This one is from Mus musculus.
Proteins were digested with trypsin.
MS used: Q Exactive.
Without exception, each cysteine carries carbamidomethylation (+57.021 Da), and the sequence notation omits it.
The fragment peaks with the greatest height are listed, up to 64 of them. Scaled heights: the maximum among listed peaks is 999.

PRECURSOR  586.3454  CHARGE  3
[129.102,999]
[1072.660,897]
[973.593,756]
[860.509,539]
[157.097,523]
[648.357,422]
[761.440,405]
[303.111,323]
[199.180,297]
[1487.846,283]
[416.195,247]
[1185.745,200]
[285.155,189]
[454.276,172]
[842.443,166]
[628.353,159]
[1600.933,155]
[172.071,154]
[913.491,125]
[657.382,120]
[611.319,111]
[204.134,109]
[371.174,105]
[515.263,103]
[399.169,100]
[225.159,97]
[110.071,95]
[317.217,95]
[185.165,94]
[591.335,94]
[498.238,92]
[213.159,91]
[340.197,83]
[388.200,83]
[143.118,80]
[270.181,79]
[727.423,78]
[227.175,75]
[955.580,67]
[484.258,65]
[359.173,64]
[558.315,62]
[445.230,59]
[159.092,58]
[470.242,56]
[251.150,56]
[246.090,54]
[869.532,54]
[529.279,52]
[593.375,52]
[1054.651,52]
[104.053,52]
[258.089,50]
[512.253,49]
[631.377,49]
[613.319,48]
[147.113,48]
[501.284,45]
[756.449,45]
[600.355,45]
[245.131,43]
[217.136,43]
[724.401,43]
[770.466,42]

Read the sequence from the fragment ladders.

Charge 3+ and m/z 586.3454 put the neutral mass of the precursor at 1756.014 Da.

y ladder from the C-terminus, baseline water + proton = 19.018:
y1 147.113: +128.095 = K
y2 204.134: +57.021 = G
y3 317.217: +113.083 = L/I
y4 454.276: +137.059 = H
y5 591.335: +137.059 = H
y6 648.357: +57.022 = G
y7 761.440: +113.083 = L/I
y8 860.509: +99.069 = V
y9 973.593: +113.084 = L/I
y10 1072.660: +99.067 = V
y11 1185.745: +113.085 = L/I
y 1487.846: +302.101 = unidentified residues
y 1600.933: +113.087 = L/I
From: last y ion; to: whole peptide (MH+); difference: 156.09 = a gap that could be R, or G + V

b ions: N-terminus first, starting mass one proton (1.007):
b 157.097: +156.090 = a gap that could be R, or G + V
b 270.181: +113.084 = L/I

These singly charged ions give only part of the sequence: {156.090}L{302.101}LVLVLGHHLGK. L is written for L/I.

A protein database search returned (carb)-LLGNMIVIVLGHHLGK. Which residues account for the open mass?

156.090 = (carb)-L (calculated 156.090)
302.101 = GNM (calculated 302.105)
The peptide's calculated mass is 1756.018 Da.

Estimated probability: 0.85
Assigned peaks: 147.113: y_1; 204.134: y_2; 317.217: y_3; 454.276: y_4; 591.335: y_5; 648.357: y_6; 761.440: y_7; 860.509: y_8; 973.593: y_9; 1072.660: y_10; 1185.745: y_11; 593.375: y_11^2; 1487.846: y_14; 1600.933: y_15; 157.097: b_1; 270.181: b_2; 129.102: a_1; 172.071: internal GN; 185.165: internal IV-28; 213.159: internal IV; 217.136: internal MI-28; 245.131: internal MI; 246.090: internal NM; 251.150: internal HL; 285.155: internal LGN; 303.111: internal GNM; 359.173: internal NMI; 416.195: internal LGNM; 445.230: internal LGHH; 104.053: M immonium; 110.071: H immonium